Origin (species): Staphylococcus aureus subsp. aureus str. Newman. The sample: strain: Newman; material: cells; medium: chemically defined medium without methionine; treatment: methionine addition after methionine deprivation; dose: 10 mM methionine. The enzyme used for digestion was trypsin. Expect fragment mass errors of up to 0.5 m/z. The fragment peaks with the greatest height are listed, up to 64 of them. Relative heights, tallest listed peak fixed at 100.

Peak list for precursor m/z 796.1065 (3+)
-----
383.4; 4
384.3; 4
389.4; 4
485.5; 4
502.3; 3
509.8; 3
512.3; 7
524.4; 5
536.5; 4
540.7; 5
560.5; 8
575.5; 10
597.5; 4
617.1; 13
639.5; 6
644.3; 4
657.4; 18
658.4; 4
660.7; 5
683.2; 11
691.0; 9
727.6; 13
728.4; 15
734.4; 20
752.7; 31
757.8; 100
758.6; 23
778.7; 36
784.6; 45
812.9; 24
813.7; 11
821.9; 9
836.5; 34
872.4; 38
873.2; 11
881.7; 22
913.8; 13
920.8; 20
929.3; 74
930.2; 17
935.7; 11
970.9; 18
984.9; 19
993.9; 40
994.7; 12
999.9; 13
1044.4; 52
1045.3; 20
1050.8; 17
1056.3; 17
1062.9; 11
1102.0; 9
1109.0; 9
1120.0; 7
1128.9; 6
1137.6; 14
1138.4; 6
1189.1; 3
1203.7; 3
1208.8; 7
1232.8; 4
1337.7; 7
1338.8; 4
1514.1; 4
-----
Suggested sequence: LGETENTQPALLTHSSALLAALK[Label:13C(6)15N(2)] (near certain, 99%)
Mods: a heavy SILAC label on K23; Elemental formula: C98[13C]6H176N26[15N]2O35; Error: -0.8 ppm; Matched intensity: 42%; Backbone bonds with an ion: 11 of 22; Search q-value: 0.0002; Precursor neutral mass: 2385.298 Da; Order taken from the database: L1-G2, P9-L11, S15-K23
Marked peaks: 502.3 [a5], 509.8 [y10++], 512.3 [b5-H2O], 560.5 [y11++], 617.1 [y12++], 644.3 [b6], 728.4 [b7-NH3], 757.8 [y15++], 821.9 [y16++], 872.4 [y17++], 881.7 [y9], 929.3 [y18++], 993.9 [y19++], 1044.4 [y20++], 1109.0 [y21++], 1137.6 [y22++ or b11-NH3], 1232.8 [y12], 1514.1 [y15]